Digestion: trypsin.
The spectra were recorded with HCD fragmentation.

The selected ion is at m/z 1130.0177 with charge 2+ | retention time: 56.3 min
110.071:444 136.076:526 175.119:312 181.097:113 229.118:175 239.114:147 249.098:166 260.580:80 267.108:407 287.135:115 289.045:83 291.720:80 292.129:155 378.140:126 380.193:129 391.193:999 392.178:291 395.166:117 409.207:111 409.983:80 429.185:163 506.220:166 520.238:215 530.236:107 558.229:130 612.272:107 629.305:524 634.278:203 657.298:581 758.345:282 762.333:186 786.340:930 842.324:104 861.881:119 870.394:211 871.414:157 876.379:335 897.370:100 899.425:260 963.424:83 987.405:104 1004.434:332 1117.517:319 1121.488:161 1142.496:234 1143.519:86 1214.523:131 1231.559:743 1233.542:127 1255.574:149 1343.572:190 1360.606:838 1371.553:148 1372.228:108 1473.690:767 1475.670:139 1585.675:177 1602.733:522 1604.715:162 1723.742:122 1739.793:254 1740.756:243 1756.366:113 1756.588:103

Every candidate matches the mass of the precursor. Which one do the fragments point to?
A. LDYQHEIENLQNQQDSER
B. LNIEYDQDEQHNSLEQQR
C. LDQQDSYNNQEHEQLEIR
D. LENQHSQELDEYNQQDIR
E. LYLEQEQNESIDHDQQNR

The answer is A.

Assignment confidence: 99%
Annotation: 110.071 = immonium H, 136.076 = immonium Y, 175.119 = y1, 229.118 = b2, 239.114 = int. HE-CO, 249.098 = int. HE-H2O, 267.108 = int. HE, 287.135 = y2-NH3, 292.129 = int. YQ, 380.193 = int. HEI, 391.193 = y3, 392.178 = b3, 395.166 = int. QHE, 429.185 = int. YQH, 506.220 = y4, 520.238 = b4, 558.229 = int. YQHE, 629.305 = a5, 634.278 = y5, 657.298 = b5, 758.345 = a6, 762.333 = y6, 786.340 = b6, 861.881 = y14-NH3++, 870.394 = y14++, 876.379 = y7, 899.425 = b7, 987.405 = y8-NH3, 1004.434 = y8, 1117.517 = y9, 1231.559 = y10, 1343.572 = y11-NH3, 1360.606 = y11, 1473.690 = y12, 1602.733 = y13, 1739.793 = y14